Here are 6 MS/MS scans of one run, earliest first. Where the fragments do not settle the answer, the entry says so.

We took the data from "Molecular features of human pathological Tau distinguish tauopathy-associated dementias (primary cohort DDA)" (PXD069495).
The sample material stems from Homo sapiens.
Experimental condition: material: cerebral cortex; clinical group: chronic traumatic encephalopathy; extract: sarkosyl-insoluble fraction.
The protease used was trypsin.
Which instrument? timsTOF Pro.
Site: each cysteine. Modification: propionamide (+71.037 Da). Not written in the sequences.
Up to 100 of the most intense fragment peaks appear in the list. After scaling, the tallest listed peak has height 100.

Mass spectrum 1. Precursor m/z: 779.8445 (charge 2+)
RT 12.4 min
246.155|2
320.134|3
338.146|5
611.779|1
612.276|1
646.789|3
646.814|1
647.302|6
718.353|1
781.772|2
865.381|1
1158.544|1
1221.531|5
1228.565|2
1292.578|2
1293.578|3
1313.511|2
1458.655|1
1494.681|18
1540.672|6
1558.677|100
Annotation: precursor at 1558.68 | y6 at 647.30 | y11 at 1221.53 | b3 at 338.15 | b3-H2O at 320.13 | y12^2 at 646.79 | y12-CH4SO at 1228.57 | y12 at 1292.58 | y2 at 246.16 | b12 at 1313.51 | y7 at 718.35 | y8 at 865.38
Proposed peptides: {"HEAPMQM(+15.99)ASAQDAR": "90%"}
Mods: oxidation on M7
Formula: C61H99N21O23S2
Matched intensity: 79%
Stretches of unproven order: H1-E2, P4-Q6, S9-D12, A13-R14

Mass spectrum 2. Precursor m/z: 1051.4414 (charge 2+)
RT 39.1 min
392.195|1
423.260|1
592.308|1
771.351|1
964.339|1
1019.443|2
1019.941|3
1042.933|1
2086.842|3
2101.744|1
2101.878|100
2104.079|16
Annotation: precursor at 2101.88 | precursor-CH4SO^2 isotope at 1019.94 | precursor-CH4SO^2 at 1019.44 | y3 at 392.20 | precursor-NH3^2 at 1042.93 | y5 at 592.31
Proposed peptides: {"(+42.01)-M(+15.99)ENEPDHENVEQSLCAK": "60%", "other": "40%"}

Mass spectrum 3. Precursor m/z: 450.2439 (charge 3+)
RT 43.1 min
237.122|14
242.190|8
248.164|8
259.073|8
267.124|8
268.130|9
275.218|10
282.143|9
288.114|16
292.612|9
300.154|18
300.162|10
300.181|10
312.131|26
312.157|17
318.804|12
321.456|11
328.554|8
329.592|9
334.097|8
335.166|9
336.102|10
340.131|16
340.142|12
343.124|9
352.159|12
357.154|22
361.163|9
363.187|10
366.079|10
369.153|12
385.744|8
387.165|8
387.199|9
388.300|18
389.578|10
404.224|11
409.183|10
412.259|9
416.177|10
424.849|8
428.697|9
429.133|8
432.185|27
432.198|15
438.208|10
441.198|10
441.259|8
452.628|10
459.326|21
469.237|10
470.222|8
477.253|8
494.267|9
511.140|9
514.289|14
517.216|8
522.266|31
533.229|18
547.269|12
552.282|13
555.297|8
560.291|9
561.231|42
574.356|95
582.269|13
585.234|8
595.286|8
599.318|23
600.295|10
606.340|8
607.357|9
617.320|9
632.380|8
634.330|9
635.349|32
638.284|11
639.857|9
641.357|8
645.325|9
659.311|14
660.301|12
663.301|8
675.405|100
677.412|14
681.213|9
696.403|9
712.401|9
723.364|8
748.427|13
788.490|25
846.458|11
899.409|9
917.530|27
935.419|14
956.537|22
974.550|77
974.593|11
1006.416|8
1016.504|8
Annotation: y6 at 675.41 | y5 at 574.36 | y9 at 974.55 | b5 at 561.23 | b4 at 432.19 | y8 at 917.53 | y7 at 788.49 | y9-H2O at 956.54 | b3-H2O at 357.15 | y4 at 459.33 | GEI internal at 300.15 | GEI-H2O internal at 282.14 | y7-H2O^2 at 385.74
Proposed peptides: {"CTVGEITDALKK": "99%"}
Mods: only the fixed ones
Formula: C57H101N15O20S
Matched intensity: 34%
Stretches of unproven order: C1-V3, A9-K12

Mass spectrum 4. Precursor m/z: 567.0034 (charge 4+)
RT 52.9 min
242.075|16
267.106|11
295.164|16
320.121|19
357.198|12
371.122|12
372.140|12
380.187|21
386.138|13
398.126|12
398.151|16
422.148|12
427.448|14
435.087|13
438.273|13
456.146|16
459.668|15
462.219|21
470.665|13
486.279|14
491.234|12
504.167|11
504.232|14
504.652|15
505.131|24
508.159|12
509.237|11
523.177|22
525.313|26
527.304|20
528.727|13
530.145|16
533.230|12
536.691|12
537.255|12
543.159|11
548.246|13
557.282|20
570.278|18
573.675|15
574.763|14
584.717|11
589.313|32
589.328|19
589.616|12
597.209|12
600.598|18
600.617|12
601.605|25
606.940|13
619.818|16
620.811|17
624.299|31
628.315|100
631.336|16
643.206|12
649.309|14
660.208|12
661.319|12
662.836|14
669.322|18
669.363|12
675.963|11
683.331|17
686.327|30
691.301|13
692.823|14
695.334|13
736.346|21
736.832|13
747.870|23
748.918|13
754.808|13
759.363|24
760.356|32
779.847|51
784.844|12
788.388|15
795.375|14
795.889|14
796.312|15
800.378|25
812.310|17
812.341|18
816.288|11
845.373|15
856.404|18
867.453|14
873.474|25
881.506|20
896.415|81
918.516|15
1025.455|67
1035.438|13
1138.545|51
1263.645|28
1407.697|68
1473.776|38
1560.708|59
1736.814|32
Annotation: y6 at 628.32 | y8 at 896.42 | y9 at 1025.46 | y10 at 1138.55 | y14^2 at 779.85 | y7 at 759.36 | y13^2 at 736.35 | y7^2 at 380.19 | y12^3 at 462.22 | y5 at 557.28 | b3 at 320.12 | EHM internal at 398.15 | y15^2 at 845.37 | y9-H2O^2 at 504.23 | y12^2 at 692.82 | y13^3 at 491.23
Proposed peptides: {"GFDQQMSSM(+15.99)VIEHMASHGTR": "99%"}
Mods: oxidation on M9
Formula: C92H145N29O32S3
Matched intensity: 27%
Stretches of unproven order: G1-D3, M9-V10, S16-R20

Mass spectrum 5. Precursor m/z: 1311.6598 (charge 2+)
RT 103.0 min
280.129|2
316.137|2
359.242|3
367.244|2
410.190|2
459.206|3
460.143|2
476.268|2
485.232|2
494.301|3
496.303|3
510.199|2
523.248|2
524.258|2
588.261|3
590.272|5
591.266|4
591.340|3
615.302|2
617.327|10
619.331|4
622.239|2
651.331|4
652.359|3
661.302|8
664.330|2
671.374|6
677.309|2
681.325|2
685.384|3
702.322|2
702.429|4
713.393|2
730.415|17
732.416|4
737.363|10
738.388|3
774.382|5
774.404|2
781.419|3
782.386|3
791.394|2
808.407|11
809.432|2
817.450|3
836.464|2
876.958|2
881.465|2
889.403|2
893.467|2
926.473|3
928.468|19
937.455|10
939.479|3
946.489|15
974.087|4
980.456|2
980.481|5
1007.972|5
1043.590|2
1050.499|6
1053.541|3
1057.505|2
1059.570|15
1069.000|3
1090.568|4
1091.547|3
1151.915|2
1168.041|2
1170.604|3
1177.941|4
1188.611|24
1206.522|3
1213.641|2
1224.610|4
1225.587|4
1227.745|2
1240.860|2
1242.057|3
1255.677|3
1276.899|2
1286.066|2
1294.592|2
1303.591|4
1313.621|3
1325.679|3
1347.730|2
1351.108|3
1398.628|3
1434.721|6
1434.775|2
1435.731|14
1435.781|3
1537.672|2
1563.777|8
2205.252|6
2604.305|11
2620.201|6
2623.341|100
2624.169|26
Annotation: b10 at 1188.61 | b8-H2O at 928.47 | b6 at 730.42 | b8 at 946.49 | b9 at 1059.57 | y8 at 937.46 | b5 at 617.33 | y13 at 1563.78 | y12 at 1434.72 | y10 at 1224.61 | b7 at 817.45 | y13^2 at 782.39 | SELE internal at 459.21 | y4 at 494.30 | b10-H2O at 1170.60 | b6-NH3 at 713.39
Proposed peptides: {"IFEQVLSELEPLCLAEQDFISK": "90%"}
Mods: only the fixed ones
Formula: C119H188N26O38S
Matched intensity: 26%
Stretches of unproven order: I1-V5, P11-L12, C13-L14, A15-D18, F19-K22

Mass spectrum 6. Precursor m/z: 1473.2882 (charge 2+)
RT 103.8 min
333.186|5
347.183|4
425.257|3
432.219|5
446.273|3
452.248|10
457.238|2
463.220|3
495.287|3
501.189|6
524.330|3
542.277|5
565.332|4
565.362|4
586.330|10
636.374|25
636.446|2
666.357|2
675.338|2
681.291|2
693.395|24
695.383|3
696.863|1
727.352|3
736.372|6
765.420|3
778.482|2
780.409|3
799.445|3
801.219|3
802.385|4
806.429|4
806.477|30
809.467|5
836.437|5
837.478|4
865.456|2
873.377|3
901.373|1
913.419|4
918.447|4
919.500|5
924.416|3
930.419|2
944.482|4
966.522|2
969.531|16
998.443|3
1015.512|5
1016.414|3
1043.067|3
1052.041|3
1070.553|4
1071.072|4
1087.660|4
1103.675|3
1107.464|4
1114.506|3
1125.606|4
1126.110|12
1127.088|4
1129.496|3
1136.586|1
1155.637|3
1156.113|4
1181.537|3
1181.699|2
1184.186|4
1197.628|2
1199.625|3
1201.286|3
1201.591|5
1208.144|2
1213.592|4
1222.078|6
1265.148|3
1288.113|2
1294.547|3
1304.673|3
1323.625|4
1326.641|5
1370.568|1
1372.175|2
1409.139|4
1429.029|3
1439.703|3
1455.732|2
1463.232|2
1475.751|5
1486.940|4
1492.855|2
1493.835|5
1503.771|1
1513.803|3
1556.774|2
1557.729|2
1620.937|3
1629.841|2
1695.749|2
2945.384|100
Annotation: b8 at 806.48 | b6 at 636.37 | b7 at 693.40 | b9 at 969.53 | b4 at 452.25 | y3 at 333.19 | y9-H2O at 919.50 | y19^2 at 1070.55 | y20^2 at 1127.09 | b5 at 565.33 | y7 at 765.42 | y4 at 446.27 | y6 at 666.36 | a8 at 778.48 | y11 at 1197.63
Proposed peptides: {"(-17.03)-QLQVLAGIYPIAQIQEPYTAVGYLASR": "90%"}
Mods: cyclisation to pyroglutamate on the N-terminus
Formula: C137H213N33O39
Matched intensity: 26%
Stretches of unproven order: Q1-V4, P10-E16, P17-A20, G22-Y23, A25-R27